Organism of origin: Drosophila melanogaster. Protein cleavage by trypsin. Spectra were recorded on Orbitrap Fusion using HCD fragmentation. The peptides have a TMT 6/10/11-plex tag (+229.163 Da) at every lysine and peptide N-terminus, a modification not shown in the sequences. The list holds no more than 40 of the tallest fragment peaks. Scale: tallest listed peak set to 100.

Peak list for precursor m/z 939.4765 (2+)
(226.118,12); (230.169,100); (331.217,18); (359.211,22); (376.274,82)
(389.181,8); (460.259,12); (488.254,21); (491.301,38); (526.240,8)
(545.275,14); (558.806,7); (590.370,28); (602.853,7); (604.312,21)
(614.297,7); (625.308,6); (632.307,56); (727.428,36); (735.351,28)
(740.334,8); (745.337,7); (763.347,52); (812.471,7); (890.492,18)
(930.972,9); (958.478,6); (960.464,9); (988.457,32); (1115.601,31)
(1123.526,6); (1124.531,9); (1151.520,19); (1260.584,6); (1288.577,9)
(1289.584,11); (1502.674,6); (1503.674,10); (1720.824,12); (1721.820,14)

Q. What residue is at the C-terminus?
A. Lysine, i.e. K.

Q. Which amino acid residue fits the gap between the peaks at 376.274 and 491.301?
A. Spacing 115.027 -> aspartate (D), residue mass 115.027.

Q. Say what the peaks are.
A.
internal-PQ 226.12
tag ion 230.17
a1 331.22
b1 359.21
y1 376.27
internal-PQY 389.18
a2 460.26
b2 488.25
y2 491.30
internal-PQYH 526.24
b3 545.28
y3 590.37
a4 604.31
b4-H2O 614.30
internal-PQYHV 625.31
b4 632.31
y4 727.43
a5 735.35
internal-PQYHVD 740.33
b5-H2O 745.34
b5 763.35
y5 890.49
a7 960.46
b7 988.46
y7 1115.60
a8 1123.53
b8 1151.52
a9 1260.58
b9 1288.58
b9 M+1 1289.58
b11 1502.67

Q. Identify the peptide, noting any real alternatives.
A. EEGSMPQYHVDK (secure)

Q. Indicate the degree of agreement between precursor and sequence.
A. Taking 939.4770 as the calculated m/z, the error equals -0.6 ppm.

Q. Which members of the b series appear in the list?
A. b1, b2, b3, b4, b5, b7, b8, b9 and b11.